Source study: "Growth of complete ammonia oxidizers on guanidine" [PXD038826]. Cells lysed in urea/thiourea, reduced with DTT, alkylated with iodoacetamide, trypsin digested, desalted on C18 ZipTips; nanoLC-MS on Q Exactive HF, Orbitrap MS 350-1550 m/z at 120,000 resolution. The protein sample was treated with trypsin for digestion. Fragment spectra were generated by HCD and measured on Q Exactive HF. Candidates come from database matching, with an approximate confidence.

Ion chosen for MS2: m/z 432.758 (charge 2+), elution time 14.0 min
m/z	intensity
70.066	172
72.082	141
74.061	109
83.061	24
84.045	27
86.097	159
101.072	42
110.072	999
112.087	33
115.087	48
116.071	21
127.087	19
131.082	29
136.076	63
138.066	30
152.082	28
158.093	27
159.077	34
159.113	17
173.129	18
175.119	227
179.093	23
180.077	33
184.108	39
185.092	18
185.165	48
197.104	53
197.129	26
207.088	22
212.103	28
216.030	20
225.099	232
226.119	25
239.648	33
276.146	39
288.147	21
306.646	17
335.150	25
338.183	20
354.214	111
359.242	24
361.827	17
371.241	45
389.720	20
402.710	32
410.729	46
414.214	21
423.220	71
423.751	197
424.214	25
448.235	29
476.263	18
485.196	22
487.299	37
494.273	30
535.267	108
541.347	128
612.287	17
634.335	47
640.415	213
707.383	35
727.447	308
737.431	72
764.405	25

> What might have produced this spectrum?
1. HSVGLPVR	high, 99%

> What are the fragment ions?
70.066 Imm-P, 72.082 Imm-V, 86.097 Imm-L/I, 110.072 Imm-H, 112.087 Imm-R-NH3, 158.093 y1-NH3, 175.119 y1, 197.104 a2, 197.129 int. PV, 207.088 b2-H2O, 225.099 b2, 354.214 y3-NH3, 371.241 y3, 423.751 precursor-H2O^2, 476.263 b5-H2O, 494.273 b5, 541.347 y5, 640.415 y6, 727.447 y7
Probable second peptide in the scan: TGGYQALR (2+, m/z 433.23): 159.077 b2, 359.242 y3, 487.299 y4, 707.383 y6, 764.405 y7